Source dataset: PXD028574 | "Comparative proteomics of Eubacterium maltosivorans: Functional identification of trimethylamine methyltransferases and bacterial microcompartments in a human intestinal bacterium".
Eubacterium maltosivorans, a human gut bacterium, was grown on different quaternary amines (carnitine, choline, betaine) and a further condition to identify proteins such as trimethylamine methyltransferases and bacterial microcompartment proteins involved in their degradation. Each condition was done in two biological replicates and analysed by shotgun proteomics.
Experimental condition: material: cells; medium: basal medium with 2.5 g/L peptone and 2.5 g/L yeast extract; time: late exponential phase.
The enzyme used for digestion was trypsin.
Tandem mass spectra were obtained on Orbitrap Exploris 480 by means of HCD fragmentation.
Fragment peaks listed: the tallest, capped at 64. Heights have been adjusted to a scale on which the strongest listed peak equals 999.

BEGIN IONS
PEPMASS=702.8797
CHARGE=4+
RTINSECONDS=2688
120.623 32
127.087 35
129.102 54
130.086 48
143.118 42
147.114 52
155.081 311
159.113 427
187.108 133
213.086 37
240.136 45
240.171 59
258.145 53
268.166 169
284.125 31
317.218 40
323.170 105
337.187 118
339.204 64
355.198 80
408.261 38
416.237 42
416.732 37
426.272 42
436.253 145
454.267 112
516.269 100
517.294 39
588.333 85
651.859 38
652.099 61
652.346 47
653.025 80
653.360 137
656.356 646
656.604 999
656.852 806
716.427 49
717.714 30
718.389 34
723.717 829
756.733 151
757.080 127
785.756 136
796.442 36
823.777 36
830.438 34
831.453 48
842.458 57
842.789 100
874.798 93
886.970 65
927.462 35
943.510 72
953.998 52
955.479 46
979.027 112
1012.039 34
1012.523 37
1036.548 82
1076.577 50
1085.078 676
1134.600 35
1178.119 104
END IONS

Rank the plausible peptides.
SVPGISVPDALIERLTEAEDKAAEGIK, probability 99%

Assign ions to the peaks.
int. PG-CO (127.087) | y1-H2O (129.102) | y1-NH3 (130.086) | y1 (147.114) | int. PG (155.081) | y3(2+) (159.113) | b2 (187.108) | int. PD (213.086) | int. GIS-H2O (240.136) | int. GIS (258.145) | int. PGI (268.166) | int. PDA (284.125) | y3 (317.218) | b4-H2O (323.170) | int. PGIS (355.198) | y8(2+) (416.237) | a5 (426.272) | b5-H2O (436.253) | b5 (454.267) | y10(2+) (516.269) | y5 (517.294) | y6 (588.333) | y18(3+) (653.025) | y18(3+) iso1 (653.360) | y25(4+) (656.356) | y25(4+) iso1 (656.604) | y25(4+) iso2 (656.852) | y7 (716.427) | y20(3+) (723.717) | y21(3+) (756.733) | y22(3+) (785.756) | y15(2+) (830.438) | y8 (831.453) | y24(3+) (842.458) | y24(3+) iso1 (842.789) | y25(3+) (874.798) | y16(2+) (886.970) | y17(2+) (943.510) | y18(2+) (979.027) | b11 (1036.548) | y20-NH3(2+) (1076.577) | y20(2+) (1085.078) | y21(2+) (1134.600) | y22(2+) (1178.119)